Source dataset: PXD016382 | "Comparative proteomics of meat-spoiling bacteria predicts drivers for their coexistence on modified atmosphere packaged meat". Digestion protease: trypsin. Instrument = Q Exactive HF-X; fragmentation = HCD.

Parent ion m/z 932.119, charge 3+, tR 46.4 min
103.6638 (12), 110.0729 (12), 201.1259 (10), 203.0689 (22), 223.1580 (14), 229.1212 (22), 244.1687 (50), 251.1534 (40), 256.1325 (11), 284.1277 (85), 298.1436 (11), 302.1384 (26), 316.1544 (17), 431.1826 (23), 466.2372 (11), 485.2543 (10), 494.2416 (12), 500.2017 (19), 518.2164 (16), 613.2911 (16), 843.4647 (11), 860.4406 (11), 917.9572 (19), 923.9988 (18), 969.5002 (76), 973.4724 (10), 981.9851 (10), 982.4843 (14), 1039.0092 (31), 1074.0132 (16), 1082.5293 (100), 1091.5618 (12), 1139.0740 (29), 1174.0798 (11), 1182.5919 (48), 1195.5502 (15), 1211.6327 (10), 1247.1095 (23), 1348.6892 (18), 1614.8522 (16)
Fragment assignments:
ion	m/z
y2 +PK	244.1687
y8	969.5002
y8²⁺	485.2543
y10 +EI	1211.6327
y11 +H	1348.6892
y15²⁺	860.4406
y16²⁺ +D	917.9572
y17²⁺ +Q	981.9851
y18²⁺ +N	1039.0092
y19²⁺ +S	1082.5293
y20²⁺ +L	1139.0740
y21²⁺ +S	1182.5919
y22²⁺ +E	1247.1095
b2 +DS	203.0689
b3 +V	302.1384
b4 +E	431.1826
b5 +S	518.2164
y17-NH3²⁺	973.4724
y19-NH3²⁺	1074.0132
y21-NH3²⁺	1174.0798
b3-H2O	284.1277
b5-H2O	500.2017
b6-H2O	613.2911
int SL	201.1259
int VE	229.1212
int SVE-H2O	298.1436
int SVE	316.1544
H immonium	110.0729
y17²⁺ 13C	982.4843
Peptide call: DSVESLSNQDNSAVHEIPEEIQEPK
Estimated confidence: confident
Modifications: none; Elemental formula: C116H184N32O48; Bonds covered: 13 of 24; Protein: Signal recognition particle receptor FtsY (ftsY, A0A9Q3T0A0); Taxon: Leuconostoc gasicomitatum; Observed mass: 2793.335 Da